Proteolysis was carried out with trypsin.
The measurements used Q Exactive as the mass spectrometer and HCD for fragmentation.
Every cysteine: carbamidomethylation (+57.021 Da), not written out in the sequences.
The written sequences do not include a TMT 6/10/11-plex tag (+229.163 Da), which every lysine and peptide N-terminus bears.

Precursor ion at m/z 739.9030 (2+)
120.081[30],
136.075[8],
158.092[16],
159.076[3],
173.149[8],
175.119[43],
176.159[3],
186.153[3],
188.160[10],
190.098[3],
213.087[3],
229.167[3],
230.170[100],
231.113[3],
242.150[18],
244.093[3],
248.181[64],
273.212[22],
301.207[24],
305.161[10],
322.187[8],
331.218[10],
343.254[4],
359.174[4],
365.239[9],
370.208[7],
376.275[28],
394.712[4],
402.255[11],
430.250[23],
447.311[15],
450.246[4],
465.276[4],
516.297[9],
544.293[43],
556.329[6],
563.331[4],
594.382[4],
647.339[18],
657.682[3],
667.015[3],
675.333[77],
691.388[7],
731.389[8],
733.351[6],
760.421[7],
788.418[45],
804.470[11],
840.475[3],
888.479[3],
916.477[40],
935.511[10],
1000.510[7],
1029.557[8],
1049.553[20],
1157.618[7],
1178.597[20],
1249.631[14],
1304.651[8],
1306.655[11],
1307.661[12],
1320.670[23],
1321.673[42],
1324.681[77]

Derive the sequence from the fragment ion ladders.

For precursor m/z 739.9030 and charge 2+: neutral mass 1477.791 Da.

Stepping through the y ions from the C-terminus, beginning from water plus a proton (19.018):
y1 175.119: +156.101 = R
y2 322.187: +147.068 = F
y3 450.246: +128.059 = Q
y4 563.331: +113.085 = L/I
y5 691.388: +128.057 = Q
y6 804.470: +113.082 = L/I
y7 935.511: +131.041 = M
y8 1049.553: +114.042 = N
y9 1178.597: +129.044 = E
From: last y ion; to: whole peptide (MH+); difference: 300.20 = A with the terminal +229.16

b ladder, starting at 1.007 for a proton, read from the N-terminus:
b1 301.207: +300.200 = A with the terminal +229.16
b2 430.250: +129.043 = E
b3 544.293: +114.043 = N
b4 675.333: +131.040 = M
b5 788.418: +113.085 = L/I
b6 916.477: +128.059 = Q
b7 1029.557: +113.080 = L/I
b8 1157.618: +128.061 = Q
MH+ less water exceeds the last b ion by 303.17, corresponding to a gap consistent with F + R

The peptide AENMIQLQFR is the match, with a theoretical mass of 1477.791 Da. Note that the steps do not separate L from I.

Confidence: 99%
Identified fragments: 120.081 imm(F), 158.092 y1-NH3, 175.119 y1, 230.170 tag ion, 242.150 int. IQ, 244.093 int. EN, 273.212 a1, 301.207 b1, 305.161 y2-NH3, 322.187 y2, 359.174 int. NMI, 370.208 int. QLQ, 402.255 a2, 430.250 b2, 450.246 y3, 516.297 a3, 544.293 b3, 563.331 y4, 647.339 a4, 675.333 b4, 691.388 y5, 731.389 precursor-NH3++, 760.421 a5, 788.418 b5, 804.470 y6, 888.479 a6, 916.477 b6, 935.511 y7, 1029.557 b7, 1049.553 y8, 1157.618 b8, 1178.597 y9